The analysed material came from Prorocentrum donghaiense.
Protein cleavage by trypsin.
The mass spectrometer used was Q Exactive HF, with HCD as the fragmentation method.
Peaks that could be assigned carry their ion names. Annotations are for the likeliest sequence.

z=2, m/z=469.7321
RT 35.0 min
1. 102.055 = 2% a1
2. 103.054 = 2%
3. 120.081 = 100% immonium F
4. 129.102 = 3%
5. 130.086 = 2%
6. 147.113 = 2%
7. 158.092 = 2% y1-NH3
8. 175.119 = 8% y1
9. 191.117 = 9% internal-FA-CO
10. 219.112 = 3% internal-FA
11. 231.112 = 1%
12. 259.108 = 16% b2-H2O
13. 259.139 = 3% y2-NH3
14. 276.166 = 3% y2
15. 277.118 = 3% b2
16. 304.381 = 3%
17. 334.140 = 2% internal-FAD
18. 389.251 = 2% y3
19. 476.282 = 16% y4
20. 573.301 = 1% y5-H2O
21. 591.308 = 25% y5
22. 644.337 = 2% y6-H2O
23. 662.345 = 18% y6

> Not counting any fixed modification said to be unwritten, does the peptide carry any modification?
Yes, the peptide carries acetylation on the N-terminus.

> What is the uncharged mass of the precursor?
The calculation (m/z − 1.00728) × 2 returns 937.450 Da.

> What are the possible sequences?
(+42.01)-SFADSLTR [almost certain, 99%]

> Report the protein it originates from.
Uncharacterized protein (PCOR1329_LOCUS6603, A0ABN9PWD2, Prorocentrum cordatum), residues 2 to 9.